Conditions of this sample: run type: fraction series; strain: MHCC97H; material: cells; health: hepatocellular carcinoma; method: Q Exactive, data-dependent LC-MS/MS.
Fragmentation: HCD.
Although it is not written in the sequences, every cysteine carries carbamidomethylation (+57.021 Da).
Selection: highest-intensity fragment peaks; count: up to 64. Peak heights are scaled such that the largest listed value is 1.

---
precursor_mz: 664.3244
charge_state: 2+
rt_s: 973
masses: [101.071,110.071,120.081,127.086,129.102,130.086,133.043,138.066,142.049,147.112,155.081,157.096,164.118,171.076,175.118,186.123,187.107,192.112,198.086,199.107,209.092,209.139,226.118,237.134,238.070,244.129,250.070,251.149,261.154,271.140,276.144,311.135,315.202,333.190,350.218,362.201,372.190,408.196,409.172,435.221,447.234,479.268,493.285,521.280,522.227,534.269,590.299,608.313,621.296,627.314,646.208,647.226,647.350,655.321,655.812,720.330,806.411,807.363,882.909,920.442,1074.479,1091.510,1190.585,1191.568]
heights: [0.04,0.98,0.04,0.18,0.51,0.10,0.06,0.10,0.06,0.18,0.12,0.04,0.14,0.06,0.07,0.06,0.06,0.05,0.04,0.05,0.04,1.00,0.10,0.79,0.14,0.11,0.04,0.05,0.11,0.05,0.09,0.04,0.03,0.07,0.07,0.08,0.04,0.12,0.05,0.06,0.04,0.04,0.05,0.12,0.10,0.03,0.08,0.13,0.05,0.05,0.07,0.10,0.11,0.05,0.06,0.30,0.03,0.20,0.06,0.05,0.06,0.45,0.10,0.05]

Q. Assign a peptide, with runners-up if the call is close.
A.
1. HVGNISPTCTNK (0.99)

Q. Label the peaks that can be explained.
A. imm(H) (110.071), y1-18 (129.102), y1-17 (130.086), imm(C(cam)) (133.043), y1 (147.112), int(VG) (157.096), int(PT) (199.107), a2 (209.139), b2 (237.134), y2-17 (244.129), y2 (261.154), int(VGN) (271.140), b3-18 (276.144), y3 (362.201), b4 (408.196), a5 (493.285), b5 (521.280), y4 (522.227), b6-18 (590.299), b6 (608.313), precursor-18(2+) (655.321), precursor-17(2+) (655.812), y6 (720.330), b8 (806.411), y7 (807.363), y8 (920.442), y10-17 (1074.479), y10 (1091.510), y11 (1190.585)

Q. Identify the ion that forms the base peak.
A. m/z 209.139 = a2; the first 2 residues (HV), charge 1+, minus CO.

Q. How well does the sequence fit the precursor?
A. Since the calculated m/z is 664.3248, the error works out to -0.6 ppm.

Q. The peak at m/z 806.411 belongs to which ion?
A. m/z 806.411 corresponds to b8, i.e. the first 8 residues (HVGNISPT), charge 1+.